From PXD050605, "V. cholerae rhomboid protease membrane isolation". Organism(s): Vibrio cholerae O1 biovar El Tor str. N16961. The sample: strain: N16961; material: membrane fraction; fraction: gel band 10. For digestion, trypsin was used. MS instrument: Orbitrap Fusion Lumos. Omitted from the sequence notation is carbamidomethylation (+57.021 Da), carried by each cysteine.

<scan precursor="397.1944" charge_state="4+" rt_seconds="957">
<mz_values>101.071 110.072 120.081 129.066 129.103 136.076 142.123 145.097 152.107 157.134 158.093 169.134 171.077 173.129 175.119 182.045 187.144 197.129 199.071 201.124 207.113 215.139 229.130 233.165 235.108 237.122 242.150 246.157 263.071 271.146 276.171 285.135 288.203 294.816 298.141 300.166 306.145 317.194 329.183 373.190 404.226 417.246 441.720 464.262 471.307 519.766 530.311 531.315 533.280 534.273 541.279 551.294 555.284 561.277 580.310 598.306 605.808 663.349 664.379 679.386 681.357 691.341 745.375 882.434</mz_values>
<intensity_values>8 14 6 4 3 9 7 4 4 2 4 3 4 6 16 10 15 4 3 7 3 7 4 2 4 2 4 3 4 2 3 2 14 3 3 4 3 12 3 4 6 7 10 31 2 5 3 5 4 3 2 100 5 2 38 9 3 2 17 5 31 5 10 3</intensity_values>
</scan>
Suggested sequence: DM(ox)LTAGVHFGHQTR, probability 0.99
Formula: C67H104N22O21S
Precursor mass error: +1.1 ppm
Intensity explained: 22%
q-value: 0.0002
From protein: Small ribosomal subunit protein uS2 (rpsB, Q9KPV2)
Interpreted peaks: 175.12 -> y1, 404.23 -> y3, 271.15 -> y4^2+, 598.31 -> y5, 745.38 -> y6, 373.19 -> y6^2+, 882.43 -> y7, 441.72 -> y7^2+, 294.82 -> y7^3+, 519.77 -> y9^2+, 555.28 -> y10^2+, 605.81 -> y11^2+, 263.07 -> b2, 158.09 -> y1-17, 199.07 -> b2-64, 101.07 -> imm Q, 110.07 -> imm H, 120.08 -> imm F
Looks chimeric with: GAISFAAR (2+), giving 129.07 -> b2, 242.15 -> b3, 246.16 -> y2, 317.19 -> y3, 329.18 -> b4, 464.26 -> y4, 551.29 -> y5, 664.38 -> y6